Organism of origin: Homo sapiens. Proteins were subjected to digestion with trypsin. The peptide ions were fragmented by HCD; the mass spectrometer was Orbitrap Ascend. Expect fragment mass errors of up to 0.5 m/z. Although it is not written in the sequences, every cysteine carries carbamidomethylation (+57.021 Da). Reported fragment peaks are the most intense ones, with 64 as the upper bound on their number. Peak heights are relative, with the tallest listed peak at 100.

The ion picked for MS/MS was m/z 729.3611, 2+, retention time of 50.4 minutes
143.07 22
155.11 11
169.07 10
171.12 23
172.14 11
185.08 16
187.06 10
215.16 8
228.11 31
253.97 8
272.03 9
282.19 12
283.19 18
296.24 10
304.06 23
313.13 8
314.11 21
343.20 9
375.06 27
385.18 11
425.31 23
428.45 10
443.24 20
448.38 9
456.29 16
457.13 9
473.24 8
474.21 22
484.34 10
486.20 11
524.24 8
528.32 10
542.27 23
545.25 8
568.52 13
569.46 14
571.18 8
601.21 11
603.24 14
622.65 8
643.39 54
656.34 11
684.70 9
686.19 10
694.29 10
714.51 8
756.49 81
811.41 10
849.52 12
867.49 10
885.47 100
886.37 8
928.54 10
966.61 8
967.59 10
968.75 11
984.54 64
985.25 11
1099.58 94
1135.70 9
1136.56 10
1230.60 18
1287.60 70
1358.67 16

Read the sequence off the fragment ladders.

The precursor's neutral mass is 1456.708 Da, given m/z 729.3611 and charge 2+.

y series read C-terminus first; origin at water plus a proton (19.018):
y(n) 185.08: +166.06 = a gap, left open
y(n) 314.11: +129.03 = E
y(n) 443.24: +129.13 = E
y(n) 542.27: +99.03 = V
y(n) 643.39: +101.12 = T
y(n) 756.49: +113.10 = L/I
y(n) 885.47: +128.98 = E
y(n) 984.54: +99.07 = V
y(n) 1099.58: +115.04 = D
y(n) 1230.60: +131.02 = M
y(n) 1287.60: +57.00 = G
y(n) 1358.67: +71.07 = A
Subtracting the last y ion from MH+: 99.04 = V

b ladder as read from the N-terminus, with a proton (1.007) as the base:
b2 171.12: +170.11 = a gap, perhaps A + V, or G + L/I
b3 228.11: +56.99 = G
b5 474.21: +246.10 = a gap, perhaps D + M, or F + V, or M(+15.99) + V

Sequence with mass gaps: VAGMDVELTVEE<gap 166.06>. L = Leu or Ile.

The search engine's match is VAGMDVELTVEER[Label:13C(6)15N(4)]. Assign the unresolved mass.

R[Label:13C(6)15N(4)] weighs 166.109, for the gap of 166.06.
The whole peptide comes to 1456.711 Da, against 1456.708 measured.

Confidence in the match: secure
Ions assigned: 143.07 a2; 171.12 b2; 185.08 y1; 228.11 b3; 314.11 y2; 443.24 y3; 456.29 b5-H2O; 474.21 b5; 524.24 y4-H2O; 542.27 y4; 545.25 a6; 643.39 y5; 756.49 y6; 867.49 y7-H2O; 885.47 y7; 886.37 y7 13C; 966.61 y8-H2O; 984.54 y8; 1099.58 y9; 1230.60 y10; 1287.60 y11; 1358.67 y12